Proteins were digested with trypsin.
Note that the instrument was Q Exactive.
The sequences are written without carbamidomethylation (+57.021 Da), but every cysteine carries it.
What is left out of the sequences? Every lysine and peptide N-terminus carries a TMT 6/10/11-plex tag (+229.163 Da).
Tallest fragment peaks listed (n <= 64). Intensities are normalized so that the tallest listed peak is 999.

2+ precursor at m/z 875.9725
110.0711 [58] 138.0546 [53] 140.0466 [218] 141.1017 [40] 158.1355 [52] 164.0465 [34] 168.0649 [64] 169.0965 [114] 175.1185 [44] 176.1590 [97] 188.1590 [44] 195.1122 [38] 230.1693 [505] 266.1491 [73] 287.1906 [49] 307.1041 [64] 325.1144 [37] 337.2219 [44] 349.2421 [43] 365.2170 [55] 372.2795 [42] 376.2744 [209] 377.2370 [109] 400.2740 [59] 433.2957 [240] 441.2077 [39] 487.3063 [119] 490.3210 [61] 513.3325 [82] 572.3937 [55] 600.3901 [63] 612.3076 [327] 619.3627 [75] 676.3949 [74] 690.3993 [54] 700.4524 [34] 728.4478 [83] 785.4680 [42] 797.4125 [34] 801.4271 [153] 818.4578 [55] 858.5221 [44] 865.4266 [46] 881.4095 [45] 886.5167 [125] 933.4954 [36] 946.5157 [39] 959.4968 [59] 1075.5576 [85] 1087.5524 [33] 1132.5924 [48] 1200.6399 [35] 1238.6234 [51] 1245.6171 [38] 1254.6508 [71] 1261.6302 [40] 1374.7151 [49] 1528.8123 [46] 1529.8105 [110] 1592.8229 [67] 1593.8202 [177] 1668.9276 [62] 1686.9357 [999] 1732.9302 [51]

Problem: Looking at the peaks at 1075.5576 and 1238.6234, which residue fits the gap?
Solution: Observed 163.0658, residue mass 163.0633, matched to tyrosine (Y).

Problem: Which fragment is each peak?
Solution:
y1	376.2744
y2	513.3325
y3	676.3949
y5	933.4954
y7	1132.5924
y8	1261.6302
y9	1374.7151
b1	377.2370
b2	490.3210
b3	619.3627
b4	690.3993
b5	818.4578
b6	946.5157
b7	1075.5576
b8	1238.6234
b5-17	801.4271
a1	349.2421
imm H	110.0711
whole tag	230.1693

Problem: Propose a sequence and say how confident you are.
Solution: FIEAQQEYHK (0.90)